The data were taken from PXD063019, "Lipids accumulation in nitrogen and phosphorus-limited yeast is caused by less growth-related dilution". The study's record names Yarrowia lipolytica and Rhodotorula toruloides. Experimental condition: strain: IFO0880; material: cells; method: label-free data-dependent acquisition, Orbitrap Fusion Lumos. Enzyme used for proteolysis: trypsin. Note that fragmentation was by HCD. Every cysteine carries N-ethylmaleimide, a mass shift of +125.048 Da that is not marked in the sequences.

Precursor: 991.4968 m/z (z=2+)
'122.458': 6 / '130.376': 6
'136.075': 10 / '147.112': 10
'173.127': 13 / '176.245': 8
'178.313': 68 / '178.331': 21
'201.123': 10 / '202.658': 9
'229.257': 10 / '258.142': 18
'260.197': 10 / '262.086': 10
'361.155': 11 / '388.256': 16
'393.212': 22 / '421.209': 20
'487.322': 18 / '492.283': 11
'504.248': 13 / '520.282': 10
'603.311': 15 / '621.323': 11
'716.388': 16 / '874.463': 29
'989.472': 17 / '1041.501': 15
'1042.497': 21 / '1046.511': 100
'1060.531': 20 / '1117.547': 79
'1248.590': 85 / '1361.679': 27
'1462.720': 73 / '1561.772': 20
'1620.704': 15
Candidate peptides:
#1 SLGYVTLMAGDGTNDVGALK - 99%
Mods: none | Chemical formula: C85H140N22O30S | Theoretical neutral mass: 1980.9826 Da | Residues whose order the peaks leave open: S1-L2, G12-T13, N14-D15, G17-A18
Identified fragments:
- 136.075: immonium Y
- 147.112: y(1)
- 173.127: a(2)
- 201.123: b(2)
- 258.142: b(3)
- 260.197: y(2)
- 388.256: y(4)
- 393.212: a(4)
- 421.209: b(4)
- 487.322: y(5)
- 492.283: a(5)
- 520.282: b(5)
- 603.311: b(6)-18
- 621.323: b(6)
- 716.388: y(7)
- 874.463: y(9)
- 989.472: y(10)
- 1046.511: y(11)
- 1117.547: y(12)
- 1248.590: y(13)
- 1361.679: y(14)
- 1462.720: y(15)
- 1561.772: y(16)